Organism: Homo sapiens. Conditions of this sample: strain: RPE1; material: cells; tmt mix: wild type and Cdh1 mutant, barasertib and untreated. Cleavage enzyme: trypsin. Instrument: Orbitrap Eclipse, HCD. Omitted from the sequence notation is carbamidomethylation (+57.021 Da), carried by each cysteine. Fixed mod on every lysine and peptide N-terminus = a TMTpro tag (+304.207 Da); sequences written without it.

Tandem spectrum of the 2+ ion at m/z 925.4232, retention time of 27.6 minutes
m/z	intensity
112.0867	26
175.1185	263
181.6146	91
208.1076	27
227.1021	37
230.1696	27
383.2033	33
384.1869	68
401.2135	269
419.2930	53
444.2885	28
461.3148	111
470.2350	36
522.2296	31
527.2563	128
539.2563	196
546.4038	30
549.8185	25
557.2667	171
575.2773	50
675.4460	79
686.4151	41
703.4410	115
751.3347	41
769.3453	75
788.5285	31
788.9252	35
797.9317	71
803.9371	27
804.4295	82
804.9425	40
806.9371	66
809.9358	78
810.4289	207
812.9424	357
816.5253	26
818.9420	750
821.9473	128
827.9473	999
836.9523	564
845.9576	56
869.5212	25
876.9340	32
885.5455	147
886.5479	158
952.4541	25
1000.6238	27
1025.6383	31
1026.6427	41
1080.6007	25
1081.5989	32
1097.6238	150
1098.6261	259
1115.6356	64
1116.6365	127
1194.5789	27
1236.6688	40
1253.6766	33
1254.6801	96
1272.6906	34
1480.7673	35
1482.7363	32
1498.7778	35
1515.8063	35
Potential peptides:
1. RLEIS(ph)PDSS(ph)PER (fairly high)
2. RLEIS(ph)PDS(ph)SPER (very low)
Modifications: phosphorylation on S5 and phosphorylation on S9; Monoisotopic mass: 1848.8345 Da; Explained intensity: 26%; Cleavages seen: 5 of 11; Protein match: Plakophilin-2 (PKP2, Q99959); Position in protein: 147-158; Taxon: Homo sapiens; Measured neutral mass: 1848.832 Da
Fragment annotation for the leading candidate:
| m/z | ion |
|---|---|
| 112.0867 | imm. R-NH3 |
| 175.1185 | y1 |
| 383.2033 | y3-H2O |
| 384.1869 | y3-NH3 |
| 401.2135 | y3 |
| 461.3148 | b1 |
| 470.2350 | y4-H3PO4 |
| 546.4038 | a2 |
| 557.2667 | y5-H3PO4 |
| 675.4460 | a3 |
| 686.4151 | b3-NH3 |
| 703.4410 | b3 |
| 769.3453 | y7-H3PO4 |
| 788.5285 | a4 |
| 816.5253 | b4 |
| 885.5455 | b5-H3PO4 |
| 886.5479 | b5-H3PO4 13C |
| 1097.6238 | b7-H3PO4 |